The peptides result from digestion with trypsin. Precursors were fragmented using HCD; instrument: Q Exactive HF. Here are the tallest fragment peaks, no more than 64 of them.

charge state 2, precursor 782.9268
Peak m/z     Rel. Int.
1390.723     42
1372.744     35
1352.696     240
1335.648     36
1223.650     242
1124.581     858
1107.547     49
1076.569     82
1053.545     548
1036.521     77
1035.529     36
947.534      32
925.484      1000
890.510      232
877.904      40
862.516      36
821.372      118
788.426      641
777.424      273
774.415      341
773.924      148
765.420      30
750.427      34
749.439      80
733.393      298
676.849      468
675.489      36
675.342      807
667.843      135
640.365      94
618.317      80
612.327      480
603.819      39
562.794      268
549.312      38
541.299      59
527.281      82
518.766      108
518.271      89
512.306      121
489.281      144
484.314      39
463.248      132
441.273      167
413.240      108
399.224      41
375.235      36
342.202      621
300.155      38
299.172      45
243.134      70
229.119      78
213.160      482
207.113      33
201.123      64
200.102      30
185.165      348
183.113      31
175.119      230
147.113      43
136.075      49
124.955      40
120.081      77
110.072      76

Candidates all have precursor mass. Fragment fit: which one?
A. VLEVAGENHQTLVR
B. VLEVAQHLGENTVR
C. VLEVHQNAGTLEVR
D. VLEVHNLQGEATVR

Option B.

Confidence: 99%
Peak labels: 175.119 (y1) | 375.235 (y3) | 489.281 (y4) | 618.317 (y5) | 675.342 (y6) | 788.426 (y7) | 925.484 (y8) | 463.248 (y8(2+)) | 1053.545 (y9) | 527.281 (y9(2+)) | 1124.581 (y10) | 562.794 (y10(2+)) | 1223.650 (y11) | 612.327 (y11(2+)) | 1352.696 (y12) | 676.849 (y12(2+)) | 733.393 (y13(2+)) | 213.160 (b2) | 342.202 (b3) | 441.273 (b4) | 512.306 (b5) | 640.365 (b6) | 777.424 (b7) | 890.510 (b8) | 947.534 (b9) | 1076.569 (b10) | 1390.723 (b13) | 1035.529 (y9-H2O) | 1036.521 (y9-NH3) | 518.271 (y9-H2O(2+)) | 518.766 (y9-NH3(2+)) | 1107.547 (y10-NH3) | 603.819 (y11-NH3(2+)) | 667.843 (y12-H2O(2+)) | 185.165 (a2) | 484.314 (a5) | 862.516 (a8) | 773.924 (p-H2O(2+)) | 774.415 (p-NH3(2+)) | 183.113 (int TV-H2O) | 200.102 (int AQ) | 201.123 (int TV) | 229.119 (int EV) | 243.134 (int LE) | 299.172 (int VAQ) | 300.155 (int EVA) | 413.240 (int LEVA) | 110.072 (imm H)